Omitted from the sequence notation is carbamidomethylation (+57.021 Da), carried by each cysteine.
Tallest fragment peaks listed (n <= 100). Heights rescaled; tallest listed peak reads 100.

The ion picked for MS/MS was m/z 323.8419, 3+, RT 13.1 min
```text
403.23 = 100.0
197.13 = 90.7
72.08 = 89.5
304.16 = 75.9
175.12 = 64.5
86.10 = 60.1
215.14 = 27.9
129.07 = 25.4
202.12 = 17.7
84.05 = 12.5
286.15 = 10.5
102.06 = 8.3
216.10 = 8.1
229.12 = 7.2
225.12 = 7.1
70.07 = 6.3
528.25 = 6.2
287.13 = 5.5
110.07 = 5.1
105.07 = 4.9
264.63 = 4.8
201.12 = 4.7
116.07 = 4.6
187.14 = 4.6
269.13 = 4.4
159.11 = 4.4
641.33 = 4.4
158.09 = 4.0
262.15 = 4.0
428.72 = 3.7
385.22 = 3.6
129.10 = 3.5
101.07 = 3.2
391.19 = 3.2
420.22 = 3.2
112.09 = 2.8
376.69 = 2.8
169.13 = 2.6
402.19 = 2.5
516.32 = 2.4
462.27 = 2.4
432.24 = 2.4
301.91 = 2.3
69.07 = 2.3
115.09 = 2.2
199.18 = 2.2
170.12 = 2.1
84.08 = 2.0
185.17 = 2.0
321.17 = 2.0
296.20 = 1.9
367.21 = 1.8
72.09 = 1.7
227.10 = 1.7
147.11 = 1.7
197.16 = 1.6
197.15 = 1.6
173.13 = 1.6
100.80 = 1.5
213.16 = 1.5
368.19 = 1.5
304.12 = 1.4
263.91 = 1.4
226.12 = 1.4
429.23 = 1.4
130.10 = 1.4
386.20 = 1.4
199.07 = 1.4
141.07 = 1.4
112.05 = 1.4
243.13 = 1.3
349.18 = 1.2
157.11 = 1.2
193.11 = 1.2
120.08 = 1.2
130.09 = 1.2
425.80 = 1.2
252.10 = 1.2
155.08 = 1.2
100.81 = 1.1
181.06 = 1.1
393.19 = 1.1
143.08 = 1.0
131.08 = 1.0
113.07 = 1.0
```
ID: LSQLHESR
Certainty: very high, 99%
Mods: none | Elemental formula: C40H68N14O14 | Explained intensity: 26% | Bond coverage: 7 of 7 | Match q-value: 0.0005 | Protein: Epidermal growth factor receptor substrate 15-like 1 (EPS15L1, Q9UBC2) | Protein positions: 547-554 | Organism: Homo sapiens
Peak identities: 175.12 -> y1, 86.10 -> imm(L/I), 84.05 -> imm(E-H2O), 102.06 -> imm(E), 528.25 -> y4, 110.07 -> imm(H), 264.63 -> y4^2+, 201.12 -> b2, 641.33 -> y5, 158.09 -> y1-NH3, 262.15 -> y2, 428.72 -> y7^2+, 101.07 -> imm(Q), 391.19 -> y3, 112.09 -> imm(R-NH3), 376.69 -> y6-NH3^2+, 321.17 -> y5^2+, 173.13 -> a2, 157.11 -> y1-H2O

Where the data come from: This sample is of Homo sapiens origin. Conditions of this sample: time: 1 h; method: label-free. Digested with trypsin. Precursors were fragmented using HCD.